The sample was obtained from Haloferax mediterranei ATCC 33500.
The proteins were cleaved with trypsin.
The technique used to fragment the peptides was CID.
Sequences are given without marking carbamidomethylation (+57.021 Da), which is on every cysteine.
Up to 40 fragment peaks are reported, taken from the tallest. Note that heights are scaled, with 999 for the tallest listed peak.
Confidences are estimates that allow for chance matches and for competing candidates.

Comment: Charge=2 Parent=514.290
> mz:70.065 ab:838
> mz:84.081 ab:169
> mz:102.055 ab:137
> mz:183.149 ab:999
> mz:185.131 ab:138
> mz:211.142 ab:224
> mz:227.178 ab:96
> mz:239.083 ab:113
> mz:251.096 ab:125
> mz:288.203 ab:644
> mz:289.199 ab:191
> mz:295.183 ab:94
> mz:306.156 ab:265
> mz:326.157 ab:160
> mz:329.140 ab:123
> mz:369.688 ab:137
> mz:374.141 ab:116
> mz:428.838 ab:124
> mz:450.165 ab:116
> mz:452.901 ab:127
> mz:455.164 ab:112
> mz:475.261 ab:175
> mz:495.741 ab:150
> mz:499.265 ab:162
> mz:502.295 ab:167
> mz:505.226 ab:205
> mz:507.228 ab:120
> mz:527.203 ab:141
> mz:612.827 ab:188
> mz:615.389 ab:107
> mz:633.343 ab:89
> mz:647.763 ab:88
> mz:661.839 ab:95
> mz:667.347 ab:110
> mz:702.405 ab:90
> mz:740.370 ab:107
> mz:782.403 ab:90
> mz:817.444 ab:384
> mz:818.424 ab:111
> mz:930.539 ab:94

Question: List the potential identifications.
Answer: PIDSLVDLR
Confidence: 0.99
Not ruled out: n/a

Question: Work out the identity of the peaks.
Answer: 70.065 = P immonium; 183.149 = a2; 211.142 = b2; 288.203 = y2; 502.295 = y4; 615.389 = y5; 702.405 = y6; 740.370 = b7; 817.444 = y7; 930.539 = y8

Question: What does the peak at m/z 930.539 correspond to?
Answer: The signal at m/z 930.539 is annotated y8: the last 8 residues (IDSLVDLR), charge 1+.

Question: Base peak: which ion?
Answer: m/z 183.149 is assigned as a2, that is, the first 2 residues (PI), charge 1+, minus CO.

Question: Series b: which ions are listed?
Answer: b2 and b7.